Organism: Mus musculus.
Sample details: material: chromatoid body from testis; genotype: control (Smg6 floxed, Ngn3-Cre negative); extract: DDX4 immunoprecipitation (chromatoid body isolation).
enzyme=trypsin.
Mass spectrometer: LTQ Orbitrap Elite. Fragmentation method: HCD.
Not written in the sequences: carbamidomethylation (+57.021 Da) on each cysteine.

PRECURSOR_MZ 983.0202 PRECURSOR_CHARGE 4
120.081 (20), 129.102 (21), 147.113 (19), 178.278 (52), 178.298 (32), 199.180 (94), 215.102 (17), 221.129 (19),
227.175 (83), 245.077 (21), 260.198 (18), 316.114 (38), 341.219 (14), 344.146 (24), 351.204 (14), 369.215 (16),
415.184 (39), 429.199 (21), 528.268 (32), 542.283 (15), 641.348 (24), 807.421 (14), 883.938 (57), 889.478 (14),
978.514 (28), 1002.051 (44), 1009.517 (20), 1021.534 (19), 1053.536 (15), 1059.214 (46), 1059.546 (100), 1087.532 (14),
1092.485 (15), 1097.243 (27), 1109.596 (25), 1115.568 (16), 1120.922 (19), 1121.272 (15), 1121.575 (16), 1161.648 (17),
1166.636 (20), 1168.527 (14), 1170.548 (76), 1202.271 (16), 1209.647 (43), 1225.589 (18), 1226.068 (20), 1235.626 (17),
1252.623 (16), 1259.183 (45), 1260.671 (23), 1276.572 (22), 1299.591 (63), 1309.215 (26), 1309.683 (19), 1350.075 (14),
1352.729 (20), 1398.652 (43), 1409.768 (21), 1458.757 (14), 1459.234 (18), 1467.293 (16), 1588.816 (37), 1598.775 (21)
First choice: LIVDEAINEDNSVVSLSQPKMDELQLFRGDTVLLK 0.90
Molecular formula: C172H286N44O58S
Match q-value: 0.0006
Observed mass: 3928.052 Da
Residues whose order the peaks leave open: V3-A6, N8-V13, S17-Q18, P19-K20, M21-L33
Interpreted peaks:
- y(1), 147.11
- y(2), 260.20
- y(15)²⁺, 889.48
- y(17)²⁺, 1002.05
- y(19)²⁺, 1109.60
- y(21)²⁺, 1209.65
- y(22)²⁺, 1259.18
- y(28)³⁺, 1059.21
- b(2), 227.18
- b(6), 641.35
- b(15), 1598.78
- y(1)-H2O, 129.10
- a(2), 199.18
- parent-H2O⁴⁺, 978.51
- internal-DEA, 316.11
- internal-VDE, 344.15
- internal-VDEA, 415.18
- internal-DEAI, 429.20
- imm F, 120.08
- y(28)³⁺+i, 1059.55
Probably mixed in: SLPASLVEPDFVMTDFAK, 2+, precursor 983.99. Ions: b(4) 369.22, b(10) 1009.52, y(10) 1170.55, y(11) 1299.59, y(12) 1398.65